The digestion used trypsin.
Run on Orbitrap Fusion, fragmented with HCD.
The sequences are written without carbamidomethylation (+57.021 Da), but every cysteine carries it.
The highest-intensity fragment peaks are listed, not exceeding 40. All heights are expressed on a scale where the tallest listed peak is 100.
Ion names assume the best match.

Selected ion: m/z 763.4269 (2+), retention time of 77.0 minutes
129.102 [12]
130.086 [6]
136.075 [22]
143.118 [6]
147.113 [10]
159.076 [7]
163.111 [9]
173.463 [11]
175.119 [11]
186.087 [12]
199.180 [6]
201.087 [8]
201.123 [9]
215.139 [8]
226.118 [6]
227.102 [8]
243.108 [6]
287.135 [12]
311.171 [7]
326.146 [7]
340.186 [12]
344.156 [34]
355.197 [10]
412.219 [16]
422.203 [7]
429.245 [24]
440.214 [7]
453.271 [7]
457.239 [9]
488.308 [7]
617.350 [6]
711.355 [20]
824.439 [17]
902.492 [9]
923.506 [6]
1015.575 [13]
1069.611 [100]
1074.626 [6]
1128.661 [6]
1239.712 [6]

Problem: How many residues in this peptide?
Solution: The peptide is 14 residues long.

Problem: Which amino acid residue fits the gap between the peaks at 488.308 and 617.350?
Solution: A difference of 129.042 is observed; it matches glutamate (E), residue mass 129.043.

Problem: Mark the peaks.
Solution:
1069.61	y9
344.16	b4
429.25	a5
711.36	internal PELLEE
340.19	internal IPE
129.10	y1-18
287.14	b3
186.09	internal GQ
147.11	y1
457.24	b5
227.10	internal PE
440.21	b5-17
488.31	y4
159.08	b2
326.15	b4-18
453.27	internal IPEL
1239.71	y11
130.09	y1-17
243.11	internal GQG
617.35	y5

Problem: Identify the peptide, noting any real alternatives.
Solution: TGQGIPELLEEIVK
Est. probability: 99%